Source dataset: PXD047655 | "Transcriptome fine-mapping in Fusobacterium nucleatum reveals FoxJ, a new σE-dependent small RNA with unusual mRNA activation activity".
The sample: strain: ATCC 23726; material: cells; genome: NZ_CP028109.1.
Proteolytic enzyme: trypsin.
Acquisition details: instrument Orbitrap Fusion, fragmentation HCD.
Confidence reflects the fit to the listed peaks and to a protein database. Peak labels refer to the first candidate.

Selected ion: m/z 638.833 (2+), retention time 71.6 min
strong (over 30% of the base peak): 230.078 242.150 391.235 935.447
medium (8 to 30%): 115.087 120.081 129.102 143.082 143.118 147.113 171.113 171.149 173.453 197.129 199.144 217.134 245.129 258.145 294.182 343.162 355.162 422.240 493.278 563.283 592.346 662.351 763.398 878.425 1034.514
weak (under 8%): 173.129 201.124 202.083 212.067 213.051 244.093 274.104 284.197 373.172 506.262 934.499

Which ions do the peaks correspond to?
ion	m/z
y1	147.113
y3	422.240
y4	493.278
y5	592.346
y8	934.499
b2	230.078
b3	343.162
y1-H2O	129.102
y2-NH3	258.145
b2-H2O	212.067
b2-NH3	213.051
a2	202.083
imm F	120.081

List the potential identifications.
DNINEVVAFQK (very likely)
Likely also present: AAVVGDTVGDPFK [z=2] - b2 143.082, b3 242.150, y2 294.182, y3 391.235, y4 506.262, y5 563.283, y6 662.351, y7 763.398, y8 878.425, y9 935.447, y10 1034.514